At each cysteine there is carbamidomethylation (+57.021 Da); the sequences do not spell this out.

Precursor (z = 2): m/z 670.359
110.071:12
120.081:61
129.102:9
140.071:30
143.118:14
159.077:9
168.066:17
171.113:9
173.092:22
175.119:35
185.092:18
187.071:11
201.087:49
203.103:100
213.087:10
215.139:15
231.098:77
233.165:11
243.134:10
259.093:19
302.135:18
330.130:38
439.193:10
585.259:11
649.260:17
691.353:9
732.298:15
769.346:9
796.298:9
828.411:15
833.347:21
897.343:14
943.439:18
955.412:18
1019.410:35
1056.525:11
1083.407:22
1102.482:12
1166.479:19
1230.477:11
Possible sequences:
1. GILLDHQTWTR [0.90]
Mods: none; Source protein: Laminin subunit alpha-3 (LAMA3, Q16787); Residues: 2804-2814; Cleavage: one end was not made by the enzyme; Order taken from the database: G1-I2, Q7-T10
Fragment annotation: 175.119 [y1]; 691.353 [y5]; 828.411 [y6]; 943.439 [y7]; 1056.525 [y8]; 171.113 [b2]; 143.118 [a2]; 110.071 [immonium H]

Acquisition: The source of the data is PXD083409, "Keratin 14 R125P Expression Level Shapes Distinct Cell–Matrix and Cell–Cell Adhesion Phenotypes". Material from Homo sapiens was analysed. Conditions of this sample: material: integrin adhesion complexes from keratinocytes; time: 72 h culture; extract: DTBP-crosslinked integrin adhesion complex isolation, in-gel trypsin digestion. Digest: trypsin. Measurements were performed with Q Exactive HF as the instrument.